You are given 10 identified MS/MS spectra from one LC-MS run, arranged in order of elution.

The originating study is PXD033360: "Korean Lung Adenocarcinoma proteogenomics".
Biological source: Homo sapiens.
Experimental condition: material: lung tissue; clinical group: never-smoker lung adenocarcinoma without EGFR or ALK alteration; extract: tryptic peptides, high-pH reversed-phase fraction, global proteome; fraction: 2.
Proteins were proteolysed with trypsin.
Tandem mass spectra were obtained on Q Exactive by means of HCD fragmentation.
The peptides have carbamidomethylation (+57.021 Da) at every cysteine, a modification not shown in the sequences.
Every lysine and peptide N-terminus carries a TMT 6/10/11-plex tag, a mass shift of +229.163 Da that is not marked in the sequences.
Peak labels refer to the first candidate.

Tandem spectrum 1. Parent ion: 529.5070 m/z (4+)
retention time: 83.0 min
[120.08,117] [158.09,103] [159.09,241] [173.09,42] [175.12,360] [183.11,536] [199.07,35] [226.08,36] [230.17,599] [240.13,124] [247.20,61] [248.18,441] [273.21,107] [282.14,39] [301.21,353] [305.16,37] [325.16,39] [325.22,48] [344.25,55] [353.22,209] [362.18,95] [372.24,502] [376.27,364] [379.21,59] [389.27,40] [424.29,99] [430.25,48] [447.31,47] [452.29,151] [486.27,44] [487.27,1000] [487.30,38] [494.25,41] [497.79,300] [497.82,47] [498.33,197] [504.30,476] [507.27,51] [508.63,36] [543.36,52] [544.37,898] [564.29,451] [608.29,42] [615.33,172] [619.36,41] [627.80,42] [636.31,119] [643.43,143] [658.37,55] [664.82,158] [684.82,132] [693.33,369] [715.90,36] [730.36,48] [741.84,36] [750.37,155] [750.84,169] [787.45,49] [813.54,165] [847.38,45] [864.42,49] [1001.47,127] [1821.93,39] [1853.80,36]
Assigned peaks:
y1 +R	175.12
y3 +GF	379.21
y4 +Q	507.27
y5 +G	564.29
y6 +W	750.37
y7 +N	864.42
y8 +H	1001.47
y11 2+ +GGR	636.31
y12 2+ +G	664.82
y13 2+ +G	693.33
y14 2+ +N[Deamidated]	750.84
b1 +A	301.21
b2 +A	372.24
b3 +D	487.27
b4 +Q	615.33
b5 +N[Deamidated]	730.36
y1-NH3	158.09
y2-NH3	305.16
y3-NH3	362.18
y7-NH3	847.38
y11-NH3 2+	627.80
y13-NH3 2+	684.82
a1	273.21
a2	344.25
F immonium	120.08
W immonium	159.09
cleaved tag	230.17
Proposed peptide: AADQN[Deamidated]GGGGRHNWGQGFR
Conf.: 90%
Could also be: -
Mass error: -0.2 ppm; Matched intensity: 53%

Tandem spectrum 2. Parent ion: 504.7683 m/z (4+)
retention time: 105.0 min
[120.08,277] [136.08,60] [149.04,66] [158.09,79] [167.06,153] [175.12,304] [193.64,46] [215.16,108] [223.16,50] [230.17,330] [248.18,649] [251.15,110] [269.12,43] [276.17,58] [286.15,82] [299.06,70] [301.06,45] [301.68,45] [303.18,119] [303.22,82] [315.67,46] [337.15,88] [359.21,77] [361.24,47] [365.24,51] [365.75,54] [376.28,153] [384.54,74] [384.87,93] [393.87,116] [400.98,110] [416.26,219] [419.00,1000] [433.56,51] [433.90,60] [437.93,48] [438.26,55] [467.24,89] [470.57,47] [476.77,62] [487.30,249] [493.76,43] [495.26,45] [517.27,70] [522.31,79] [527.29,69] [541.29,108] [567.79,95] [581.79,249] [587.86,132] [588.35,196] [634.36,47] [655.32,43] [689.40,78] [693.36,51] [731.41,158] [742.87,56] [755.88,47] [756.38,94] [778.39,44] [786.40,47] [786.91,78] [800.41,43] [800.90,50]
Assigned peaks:
y1 +R	175.12
y2 +Q	303.18
y3 +L	416.26
y4 +A	487.30
y5 +T	588.35
y6 +T	689.40
y11 2+	693.36
b1 2+ +R	193.64
b2 2+ +D	251.15
b3 2+ +E	315.67
b7 3+	393.87
b11 2+	800.41
y1-NH3	158.09
y2-NH3	286.15
b6-NH3 2+	517.27
b7-NH3 2+	581.79
b8-NH3 2+	655.32
b10-H2O 2+	755.88
F immonium	120.08
Y immonium	136.08
cleaved tag	230.17
b10-H2O 2+ 13C	756.38
b11 2+ 13C	800.90
Proposed peptide: RDEYRTEFTTALQR with an M+1 precursor
Conf.: 99%
Could also be: -
Matched intensity: 40%; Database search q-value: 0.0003

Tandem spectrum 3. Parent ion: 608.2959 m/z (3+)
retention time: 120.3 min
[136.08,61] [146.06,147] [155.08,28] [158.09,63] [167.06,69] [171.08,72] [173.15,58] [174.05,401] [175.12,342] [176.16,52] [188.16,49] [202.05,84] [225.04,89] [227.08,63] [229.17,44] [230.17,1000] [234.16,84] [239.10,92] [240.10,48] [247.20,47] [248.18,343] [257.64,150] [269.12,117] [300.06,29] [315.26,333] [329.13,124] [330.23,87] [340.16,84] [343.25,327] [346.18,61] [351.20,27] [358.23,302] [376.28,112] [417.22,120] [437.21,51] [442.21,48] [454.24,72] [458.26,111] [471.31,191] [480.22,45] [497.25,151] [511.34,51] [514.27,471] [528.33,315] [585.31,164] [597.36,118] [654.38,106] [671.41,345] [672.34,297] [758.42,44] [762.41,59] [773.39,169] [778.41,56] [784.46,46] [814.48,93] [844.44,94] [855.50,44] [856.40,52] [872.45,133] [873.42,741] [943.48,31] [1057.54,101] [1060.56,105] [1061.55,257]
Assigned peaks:
y1 +R	175.12
y4 +GNA	417.22
y5 +P	514.27
y5 2+	257.64
y6 +A	585.31
y7 +S	672.34
b1 +Q	358.23
b2 +L	471.31
b3 +G	528.33
y1-NH3	158.09
y5-NH3	497.25
a1	330.23
internal PGN	269.12
internal APGN	340.16
cleaved tag	230.17
Proposed peptide: QLGCGWAM[Oxidation]SAPGNAR with an M+2 precursor
Conf.: 95%
Could also be: -
Matched intensity: 40%; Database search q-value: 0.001

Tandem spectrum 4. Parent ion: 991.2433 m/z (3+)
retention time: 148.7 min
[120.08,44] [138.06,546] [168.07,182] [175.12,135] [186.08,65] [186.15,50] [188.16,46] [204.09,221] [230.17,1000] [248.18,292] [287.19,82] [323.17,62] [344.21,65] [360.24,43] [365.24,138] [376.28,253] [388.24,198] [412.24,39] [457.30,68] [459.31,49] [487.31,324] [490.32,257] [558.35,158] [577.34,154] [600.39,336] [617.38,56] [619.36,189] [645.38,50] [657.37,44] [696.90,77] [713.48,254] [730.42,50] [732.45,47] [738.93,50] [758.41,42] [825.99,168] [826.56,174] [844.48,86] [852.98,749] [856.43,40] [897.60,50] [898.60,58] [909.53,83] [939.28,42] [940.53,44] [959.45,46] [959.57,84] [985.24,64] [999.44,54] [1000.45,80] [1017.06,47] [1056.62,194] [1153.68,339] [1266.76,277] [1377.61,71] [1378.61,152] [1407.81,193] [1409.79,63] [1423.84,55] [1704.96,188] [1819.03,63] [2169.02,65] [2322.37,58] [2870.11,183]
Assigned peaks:
y1 +K	376.28
y2 +N	490.32
y3 +E	619.36
y4 +L	732.45
y7 +GAV	959.57
y8 +P	1056.62
y9 +P	1153.68
y9 2+	577.34
y10 +I	1266.76
y13 2+ +RID	825.99
b1 +G	287.19
b2 +T	388.24
b3 +V	487.31
b4 +I	600.39
b5 +I	713.48
b6 +I	826.56
b7 +A	897.60
b12 2+	738.93
b14 +ID	1704.96
b14 2+	852.98
b15 2+ +I	909.53
b12-NH3 2+	730.42
b14-NH3 2+	844.48
a2	360.24
a3	459.31
internal PPGA	323.17
cleaved tag	230.17
b7 13C	898.60
Proposed peptide: GTVIIIANHGDRIDIPPGAVLENK with an M+1 precursor
Conf.: 99%
Could also be: -
Matched intensity: 61%; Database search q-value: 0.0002

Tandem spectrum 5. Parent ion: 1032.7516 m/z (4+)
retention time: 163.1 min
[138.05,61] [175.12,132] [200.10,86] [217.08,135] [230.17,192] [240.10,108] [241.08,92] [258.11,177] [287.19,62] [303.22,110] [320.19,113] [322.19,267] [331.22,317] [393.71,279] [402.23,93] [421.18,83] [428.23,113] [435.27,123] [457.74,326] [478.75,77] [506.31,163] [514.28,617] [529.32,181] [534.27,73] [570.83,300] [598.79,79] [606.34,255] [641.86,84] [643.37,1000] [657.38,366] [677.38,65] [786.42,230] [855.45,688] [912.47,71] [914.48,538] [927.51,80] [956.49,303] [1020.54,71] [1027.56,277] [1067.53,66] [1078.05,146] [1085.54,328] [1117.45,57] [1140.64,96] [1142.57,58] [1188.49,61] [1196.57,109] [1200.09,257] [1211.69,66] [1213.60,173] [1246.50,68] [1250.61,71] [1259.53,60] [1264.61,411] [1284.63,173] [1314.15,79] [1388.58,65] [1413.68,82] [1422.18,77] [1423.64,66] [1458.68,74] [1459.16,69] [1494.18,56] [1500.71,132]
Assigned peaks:
y1 +R	175.12
y2 +F	322.19
y3 +I	435.27
y4 +A	506.31
y5 +H	643.37
y7 +PD	855.45
y7 2+	428.23
y8 +T	956.49
y8 2+	478.75
y9 +E	1085.54
y10 +Q	1213.60
y11 +A	1284.63
y12 +E	1413.68
y13 +S	1500.71
y28 2+	1494.18
b1 +T	331.22
b3 +PT	529.32
b4 +Q	657.38
b5 +E	786.42
b6 +Q	914.48
b7 +L	1027.56
b8 +L	1140.64
b9 +A	1211.69
b16 2+	927.51
b18 2+ +GE	1020.54
b19 2+ +D	1078.05
b20 2+ +E	1142.57
b21 2+ +D	1200.09
b22 2+ +E	1264.61
b23 2+ +V	1314.15
b25 2+ +SE	1422.18
y9-H2O	1067.53
y9-H2O 2+	534.27
y10-NH3	1196.57
y10-NH3 2+	598.79
a1	303.22
internal AQ	200.10
internal SE	217.08
internal QE-H2O	240.10
internal QE	258.11
internal PDHA	421.18
cleaved tag	230.17
Proposed peptide: TPTQEQLLAAAMAAARGEDEDEVSEAQETPDHAIFR with an M+1 precursor
Conf.: 99%
Could also be: -
Matched intensity: 73%; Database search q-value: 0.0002

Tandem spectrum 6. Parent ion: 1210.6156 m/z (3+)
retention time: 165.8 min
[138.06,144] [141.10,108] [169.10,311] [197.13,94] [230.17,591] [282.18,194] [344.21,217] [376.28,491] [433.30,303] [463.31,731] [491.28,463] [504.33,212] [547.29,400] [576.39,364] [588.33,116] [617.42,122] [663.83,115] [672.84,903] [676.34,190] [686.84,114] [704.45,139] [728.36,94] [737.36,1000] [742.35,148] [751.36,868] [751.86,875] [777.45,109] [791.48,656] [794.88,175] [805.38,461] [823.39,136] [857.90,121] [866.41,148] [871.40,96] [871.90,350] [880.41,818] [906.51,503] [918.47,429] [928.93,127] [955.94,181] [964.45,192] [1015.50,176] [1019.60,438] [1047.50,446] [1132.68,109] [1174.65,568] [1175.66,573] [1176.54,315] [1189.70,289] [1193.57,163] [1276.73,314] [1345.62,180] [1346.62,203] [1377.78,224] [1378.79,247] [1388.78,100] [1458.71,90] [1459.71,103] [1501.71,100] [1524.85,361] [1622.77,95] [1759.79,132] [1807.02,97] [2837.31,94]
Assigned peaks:
y1 +K	376.28
y2 +S	463.31
y3 +I	576.39
y4 +Q	704.45
y5 +S	791.48
y6 +D	906.51
y7 +I	1019.60
y8 +I	1132.68
y9 +G	1189.70
y10 +S	1276.73
y11 +T	1377.78
y12 +F	1524.85
b3 +TTD	547.29
b4 +E	676.34
b5 +E	805.38
b6 +L	918.47
b7 +E	1047.50
b8 +E	1176.54
y4-NH3 2+	344.21
b11-CH4SO	1501.71
internal PAI	282.18
cleaved tag	230.17
y11 13C	1378.79
Proposed peptide: TTDEELEEM[Oxidation]LESGNPAIFTSGIIDSQISK with an M+1 precursor
Conf.: 90%
Could also be: TTDEELEEMLESGNP[Oxidation]AIFTSGIIDSQISK with an M+1 precursor [5%]
Matched intensity: 43%; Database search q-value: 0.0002

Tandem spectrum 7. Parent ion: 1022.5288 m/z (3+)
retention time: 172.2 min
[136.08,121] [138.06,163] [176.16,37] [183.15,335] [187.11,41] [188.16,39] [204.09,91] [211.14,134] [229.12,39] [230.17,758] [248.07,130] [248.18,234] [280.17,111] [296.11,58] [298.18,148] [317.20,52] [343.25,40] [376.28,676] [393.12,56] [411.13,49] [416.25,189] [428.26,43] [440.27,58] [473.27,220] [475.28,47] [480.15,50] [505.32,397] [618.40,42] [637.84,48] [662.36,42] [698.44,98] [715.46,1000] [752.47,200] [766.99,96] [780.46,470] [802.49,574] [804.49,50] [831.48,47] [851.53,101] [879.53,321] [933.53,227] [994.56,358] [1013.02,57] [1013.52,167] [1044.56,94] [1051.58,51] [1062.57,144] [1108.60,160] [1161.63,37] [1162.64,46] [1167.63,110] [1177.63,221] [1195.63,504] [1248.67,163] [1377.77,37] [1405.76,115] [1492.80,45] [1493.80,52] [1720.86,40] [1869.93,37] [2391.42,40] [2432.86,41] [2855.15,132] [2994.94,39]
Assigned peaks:
y1 +K	376.28
y2 +E	505.32
y3 +I	618.40
y4 +P	715.46
y5 +S	802.49
y6 +M	933.53
y7 +E	1062.57
y8 +V	1161.63
y9 +S	1248.67
b1 +W	416.25
b2 +G	473.27
b5 +PPL	780.46
b6 +V	879.53
b7 +D	994.56
b8 +G	1051.58
b9 +G	1108.60
b10 +S	1195.63
b12 +PI	1405.76
b13 +S	1492.80
y7-H2O	1044.56
b10-H2O	1177.63
a5	752.47
a6	851.53
a10	1167.63
a12	1377.77
internal PL-CO	183.15
internal SV	187.11
internal PL	211.14
internal VE	229.12
internal SC	248.07
internal SPI-H2O	280.17
internal SPI	298.18
internal SCY-H2O	393.12
internal SCY	411.13
Y immonium	136.08
cleaved tag	230.17
y8 13C	1162.64
b13 13C	1493.80
Proposed peptide: WGPPLVDGGSPISCYSVEMSPIEK with an M+2 precursor
Conf.: 99%
Could also be: -
Matched intensity: 82%; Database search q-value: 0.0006

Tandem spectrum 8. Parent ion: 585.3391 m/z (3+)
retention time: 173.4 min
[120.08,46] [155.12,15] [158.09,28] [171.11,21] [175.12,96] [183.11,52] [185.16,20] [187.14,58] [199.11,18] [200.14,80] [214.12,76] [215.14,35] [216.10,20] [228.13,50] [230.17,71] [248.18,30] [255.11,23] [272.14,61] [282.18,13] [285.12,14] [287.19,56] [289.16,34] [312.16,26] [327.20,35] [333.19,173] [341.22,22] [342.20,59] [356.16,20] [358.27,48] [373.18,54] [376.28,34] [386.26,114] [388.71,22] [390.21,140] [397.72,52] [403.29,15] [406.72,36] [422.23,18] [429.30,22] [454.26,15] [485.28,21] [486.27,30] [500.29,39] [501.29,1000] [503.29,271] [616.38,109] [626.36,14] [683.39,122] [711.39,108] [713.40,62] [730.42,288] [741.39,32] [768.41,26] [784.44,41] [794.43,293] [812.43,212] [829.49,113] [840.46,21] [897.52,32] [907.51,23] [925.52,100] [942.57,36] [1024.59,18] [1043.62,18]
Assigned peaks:
y1 +R	175.12
y2 +N	289.16
y3 +T	390.21
y4 +L	503.29
y5 +I	616.38
y6 +N	730.42
y7 +V	829.49
y8 +I	942.57
y9 +T	1043.62
b1 +G	287.19
b2 +V	386.26
b3 +D	501.29
b5 +E[Dehydrated]V	711.39
b6 +T	812.43
b7 +I	925.52
b8 +V	1024.59
y1-NH3	158.09
y2-NH3	272.14
y3-NH3	373.18
y4-H2O	485.28
y4-NH3	486.27
y6-NH3	713.40
b6-H2O	794.43
b7-H2O	907.51
a2	358.27
a5	683.39
a6	784.44
a7	897.52
internal TI-CO	187.14
internal NI-CO	200.14
internal VN	214.12
internal TI	215.14
internal TN	216.10
internal NI	228.13
internal E[Dehydrated]VT	312.16
internal IVN	327.20
internal NIL	341.22
cleaved tag	230.17
Proposed peptide: GVDE[Dehydrated]VTIVNILTNR
Conf.: 85%
Could also be: none of these [15%]
Mass error: +1.0 ppm; Matched intensity: 82%; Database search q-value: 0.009

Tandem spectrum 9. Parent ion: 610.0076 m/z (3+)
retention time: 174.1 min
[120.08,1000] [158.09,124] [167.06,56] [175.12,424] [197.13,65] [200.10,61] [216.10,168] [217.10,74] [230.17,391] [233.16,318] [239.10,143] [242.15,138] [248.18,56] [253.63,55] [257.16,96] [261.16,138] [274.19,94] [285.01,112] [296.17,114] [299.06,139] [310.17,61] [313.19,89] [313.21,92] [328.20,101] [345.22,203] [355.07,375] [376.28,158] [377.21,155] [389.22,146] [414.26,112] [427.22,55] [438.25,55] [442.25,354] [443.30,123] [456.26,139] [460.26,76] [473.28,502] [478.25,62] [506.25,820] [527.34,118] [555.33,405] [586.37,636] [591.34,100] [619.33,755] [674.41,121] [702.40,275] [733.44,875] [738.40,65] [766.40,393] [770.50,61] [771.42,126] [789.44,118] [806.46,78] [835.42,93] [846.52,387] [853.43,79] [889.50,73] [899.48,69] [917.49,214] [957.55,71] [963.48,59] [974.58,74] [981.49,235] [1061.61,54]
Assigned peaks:
y1 +R	175.12
y2 +V	274.19
y3 +A	345.22
y4 +Q	473.28
y5 +I	586.37
y6 +F	733.44
y7 +L	846.52
y8 +Q	974.58
y9 +S	1061.61
b1 +M[Oxidation]	377.21
b2 +E	506.25
b3 +L	619.33
b4 +F	766.40
b5 +S	853.43
b6 +Q	981.49
y1-NH3	158.09
y2-NH3	257.16
y3-NH3	328.20
y4-NH3	456.26
y8-NH3	957.55
b2-CH4SO	442.25
b3-CH4SO	555.33
b4-CH4SO	702.40
b5-CH4SO	789.44
b5-H2O	835.42
b6-CH4SO	917.49
b6-H2O	963.48
a2	478.25
a3	591.34
a4	738.40
internal QA	200.10
internal SQ	216.10
internal LF-CO	233.16
internal QL	242.15
internal LF	261.16
internal IQA	313.19
internal QLF	389.22
internal FIQA	460.26
F immonium	120.08
cleaved tag	230.17
Proposed peptide: M[Oxidation]ELFSQLFIQAVR with an M+1 precursor
Conf.: 99%
Could also be: -
Matched intensity: 81%; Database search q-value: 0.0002

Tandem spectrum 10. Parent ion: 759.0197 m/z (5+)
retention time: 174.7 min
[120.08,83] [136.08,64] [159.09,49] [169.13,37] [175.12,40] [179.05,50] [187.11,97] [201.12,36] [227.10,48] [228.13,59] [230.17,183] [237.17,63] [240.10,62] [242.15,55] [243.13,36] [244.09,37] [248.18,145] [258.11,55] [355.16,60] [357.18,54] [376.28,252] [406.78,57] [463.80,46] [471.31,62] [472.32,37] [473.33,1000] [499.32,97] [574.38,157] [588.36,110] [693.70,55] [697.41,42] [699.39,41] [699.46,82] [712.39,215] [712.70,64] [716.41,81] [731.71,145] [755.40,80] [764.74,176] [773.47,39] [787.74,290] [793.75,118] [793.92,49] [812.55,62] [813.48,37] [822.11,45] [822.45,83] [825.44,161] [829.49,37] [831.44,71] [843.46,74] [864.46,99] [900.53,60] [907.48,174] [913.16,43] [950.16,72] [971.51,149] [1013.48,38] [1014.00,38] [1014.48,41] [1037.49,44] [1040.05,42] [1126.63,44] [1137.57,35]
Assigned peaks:
y1 +K	376.28
y2 +P	473.33
y2 2+	237.17
y3 +D	588.36
y4 +Q	716.41
y5 +L	829.49
b3 +GLA	471.31
b5 +PE	697.41
b12 2+	712.39
b13 2+ +Y	793.92
b14 2+ +V	843.46
b15 2+ +Q	907.48
b16 2+ +Q	971.51
b17 2+ +H	1040.05
b17 3+	693.70
b18 3+ +G	712.70
b19 3+ +G	731.71
b20 3+ +V	764.74
b21 3+ +S	793.75
b22 3+ +L	831.44
b23 3+ +V	864.46
b25 3+ +EQ	950.16
y4-NH3	699.39
precursor-NH3 5+	755.40
internal VS	187.11
internal SL	201.12
internal PE	227.10
internal VQ	228.13
internal EQ-H2O	240.10
internal QL	242.15
internal QD	244.09
internal EQ	258.11
internal VEQ	357.18
Y immonium	136.08
cleaved tag	230.17
Proposed peptide: GLAPEVADRIGDYVQQHGGVSLVEQLLQDPK with an M+1 precursor
Conf.: 98%
Could also be: -
Matched intensity: 66%; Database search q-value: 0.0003